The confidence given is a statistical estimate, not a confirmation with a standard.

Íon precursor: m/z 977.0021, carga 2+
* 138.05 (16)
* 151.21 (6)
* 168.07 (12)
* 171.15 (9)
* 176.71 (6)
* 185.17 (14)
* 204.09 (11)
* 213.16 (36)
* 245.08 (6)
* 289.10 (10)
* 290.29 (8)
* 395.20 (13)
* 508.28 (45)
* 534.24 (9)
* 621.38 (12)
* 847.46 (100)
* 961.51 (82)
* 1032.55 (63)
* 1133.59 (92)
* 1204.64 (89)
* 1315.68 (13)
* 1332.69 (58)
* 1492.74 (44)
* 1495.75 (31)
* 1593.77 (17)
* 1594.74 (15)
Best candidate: VIFTC(cam)QATANPEILGYR 99%
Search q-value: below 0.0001
Source protein: Kin of IRRE-like protein 1 (Kirrel1, Q80W68)
Residues: 272-288
Neutral mass: 1951.990 Da
Order not fixed by the main ion series: V1-I2, P11-E12, G15-R17
Peak labels:
847.46: y7
1133.59: y10
1204.64: y11
961.51: y8
1032.55: y9
1332.69: y12
508.28: y4
1492.74: y13
213.16: b2
1593.77: y14
185.17: a2
1315.68: y12-NH3
395.20: y3
621.38: y5
289.10: int(C(cam)Q)

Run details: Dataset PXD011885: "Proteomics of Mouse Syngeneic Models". Origin (species): Mus musculus. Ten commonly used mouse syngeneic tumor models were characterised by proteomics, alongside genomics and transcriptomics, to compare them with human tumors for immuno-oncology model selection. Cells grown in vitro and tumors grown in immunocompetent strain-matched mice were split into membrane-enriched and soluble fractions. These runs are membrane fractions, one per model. Proteins were subjected to digestion with trypsin. Setup: Q Exactive, HCD.